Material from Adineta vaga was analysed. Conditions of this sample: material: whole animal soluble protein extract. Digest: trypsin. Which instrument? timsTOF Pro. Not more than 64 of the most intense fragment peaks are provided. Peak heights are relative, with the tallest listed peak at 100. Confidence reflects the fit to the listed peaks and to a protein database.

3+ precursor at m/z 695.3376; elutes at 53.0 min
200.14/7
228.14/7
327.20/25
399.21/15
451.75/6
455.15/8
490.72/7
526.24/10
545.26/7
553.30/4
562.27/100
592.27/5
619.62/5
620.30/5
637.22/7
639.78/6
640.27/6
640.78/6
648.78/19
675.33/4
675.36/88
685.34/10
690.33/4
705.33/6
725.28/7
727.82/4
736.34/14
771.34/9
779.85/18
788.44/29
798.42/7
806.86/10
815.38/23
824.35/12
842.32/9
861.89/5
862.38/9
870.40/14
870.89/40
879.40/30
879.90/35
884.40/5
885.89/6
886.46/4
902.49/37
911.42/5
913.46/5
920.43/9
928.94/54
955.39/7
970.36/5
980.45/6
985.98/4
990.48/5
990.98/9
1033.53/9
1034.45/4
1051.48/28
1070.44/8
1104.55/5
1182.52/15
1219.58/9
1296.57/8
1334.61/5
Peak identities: 399.21 (y3 +SHR); 562.27 (y4 +Y); 675.36 (y5 +L); 788.44 (y6 +L); 902.49 (y7 +N); 451.75 (y7++); 1033.53 (y8 +M); 1104.55 (y9 +A); 1219.58 (y10 +D); 1334.61 (y11 +D); 736.34 (y12++ +H); 779.85 (y13++ +S); 815.38 (y14++ +A); 879.40 (y15++ +Q); 928.94 (y16++ +V); 228.14 (b2 +NL); 327.20 (b3 +V); 980.45 (b9); 490.72 (b9++); 1051.48 (b10 +A); 526.24 (b10++); 1182.52 (b11 +M); 1296.57 (b12 +N); 648.78 (b12++); 705.33 (b13++ +L); 727.82 (y12-NH3++); 771.34 (y13-NH3++); 806.86 (y14-NH3++); 870.40 (y15-H2O++); 870.89 (y15-NH3++); 920.43 (y16-NH3++); 1034.45 (b10-NH3); 639.78 (b12-H2O++); 640.27 (b12-NH3++); 200.14 (a2); 455.15 (internal SHDD); 879.90 (y15++ isotope)
ID: NLVQASHDDAMNLLYSHR
Probability correct: 99%
Lower-ranked matches: none close
PTMs: none; Formula: C88H138N28O29S; Precursor error: +0.2 ppm; Share of listed intensity explained: 81%; Backbone bonds with an ion: 14 of 17; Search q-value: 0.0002; Measured neutral mass: 2082.991 Da; Peptide ends: one end was not made by the enzyme; Residues whose order the peaks leave open: N1-L2, S16-R18